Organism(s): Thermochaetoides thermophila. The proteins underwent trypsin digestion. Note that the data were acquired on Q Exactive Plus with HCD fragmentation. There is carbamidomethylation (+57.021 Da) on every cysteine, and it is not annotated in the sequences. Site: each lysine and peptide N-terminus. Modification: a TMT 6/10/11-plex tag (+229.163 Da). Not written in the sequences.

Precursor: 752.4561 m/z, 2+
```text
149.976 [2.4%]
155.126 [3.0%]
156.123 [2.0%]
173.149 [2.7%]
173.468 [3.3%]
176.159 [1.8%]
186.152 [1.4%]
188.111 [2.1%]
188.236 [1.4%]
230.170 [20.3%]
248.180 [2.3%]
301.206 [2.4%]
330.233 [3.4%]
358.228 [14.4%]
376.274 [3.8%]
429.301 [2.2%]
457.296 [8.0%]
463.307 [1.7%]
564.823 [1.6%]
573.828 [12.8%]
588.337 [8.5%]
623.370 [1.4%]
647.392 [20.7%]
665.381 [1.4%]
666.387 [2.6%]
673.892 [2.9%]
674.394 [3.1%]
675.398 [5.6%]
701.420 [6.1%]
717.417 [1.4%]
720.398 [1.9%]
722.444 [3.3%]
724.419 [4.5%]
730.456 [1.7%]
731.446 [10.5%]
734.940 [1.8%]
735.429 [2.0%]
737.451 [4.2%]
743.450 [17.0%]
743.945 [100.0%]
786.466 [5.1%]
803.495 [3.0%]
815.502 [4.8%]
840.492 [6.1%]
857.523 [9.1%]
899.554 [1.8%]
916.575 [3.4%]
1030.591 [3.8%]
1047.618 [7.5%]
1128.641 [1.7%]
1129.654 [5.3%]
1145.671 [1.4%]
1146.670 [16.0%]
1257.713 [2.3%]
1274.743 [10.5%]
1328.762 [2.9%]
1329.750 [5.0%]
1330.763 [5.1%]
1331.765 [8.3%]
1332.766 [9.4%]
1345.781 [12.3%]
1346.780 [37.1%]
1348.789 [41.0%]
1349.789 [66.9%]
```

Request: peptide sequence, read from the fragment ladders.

At charge 2+, a precursor m/z of 752.4561 gives a neutral mass of 1502.898 Da.

y series from the C-terminal end, starting value H2O + H+ (19.018):
y1 376.274: +357.256 = K(+229.16)
y2 463.307: +87.033 = S
y4 647.392: +184.085 = tentatively P + S, order unknown
y5 803.495: +156.103 = R
y6 916.575: +113.080 = L/I
y7 1047.618: +131.043 = M
Whole peptide (MH+) minus the last y ion: 456.29 = tentatively A + R, or L/I + N, or Q + V, after taking off the terminal +229.16, order unknown

Series: b; read from: N-terminus; start: a proton (1.007):
b1 358.228: +357.221 = Q with the terminal +229.16
b2 457.296: +99.068 = V
b3 588.337: +131.041 = M
b4 701.420: +113.083 = L/I
b5 857.523: +156.103 = R
b 1128.641: +271.118 = tentatively D + R, order unknown
From the end of the b ladder to the whole peptide (MH+, less water): 357.25 = K(+229.16)

Sequence with mass gaps: QVMLR[184.085 Da]SK. Mass does not tell L from I, so L stands for either.

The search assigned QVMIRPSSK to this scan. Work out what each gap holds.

Gap 184.085 -> PS (184.085)
Its calculated mass is 1502.901 Da, and the precursor gives 1502.898.

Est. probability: 0.99
Marked peaks:
230.17  tag ion
330.23  a1
358.23  b1
376.27  y1
429.30  a2
457.30  b2
463.31  y2
564.82  b8²⁺
588.34  b3
647.39  y4
701.42  b4
743.45  precursor-H2O²⁺
743.95  precursor-NH3²⁺
786.47  y5-NH3
803.50  y5
840.49  b5-NH3
857.52  b5
899.55  y6-NH3
916.58  y6
1030.59  y7-NH3
1047.62  y7
1128.64  b8
1129.65  y8-NH3